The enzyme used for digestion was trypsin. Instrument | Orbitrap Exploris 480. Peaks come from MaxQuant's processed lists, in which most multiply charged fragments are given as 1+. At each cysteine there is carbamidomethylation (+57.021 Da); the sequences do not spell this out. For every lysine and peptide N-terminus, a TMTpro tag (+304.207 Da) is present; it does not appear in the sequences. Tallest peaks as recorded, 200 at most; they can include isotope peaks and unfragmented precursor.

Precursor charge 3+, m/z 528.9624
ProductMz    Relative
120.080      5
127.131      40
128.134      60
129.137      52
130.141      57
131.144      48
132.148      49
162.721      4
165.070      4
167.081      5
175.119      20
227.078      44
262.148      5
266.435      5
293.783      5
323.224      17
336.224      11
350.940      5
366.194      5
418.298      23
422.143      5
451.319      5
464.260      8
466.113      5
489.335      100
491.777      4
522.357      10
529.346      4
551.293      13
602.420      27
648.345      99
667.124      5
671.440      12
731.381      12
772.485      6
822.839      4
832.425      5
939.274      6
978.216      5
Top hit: LAISTM(ox)PSFAAR [0.99]
Formula: C64[13C]7H118N16[15N]2O20S; Calculated mass: 1583.8666 Da; Share of listed intensity explained: 80%
Marked peaks: F immonium 120.08, tag reporter 127.13, tag reporter 128.13, tag reporter 129.14, tag reporter 130.14, tag reporter 131.14, tag reporter 132.15, y1 175.12, b1 418.30, y4 464.26, b2 489.34, y5 551.29, b3 602.42, y6 648.35, b4-18 671.44, y7-64 731.38, b5-18 772.49, y8-64 832.43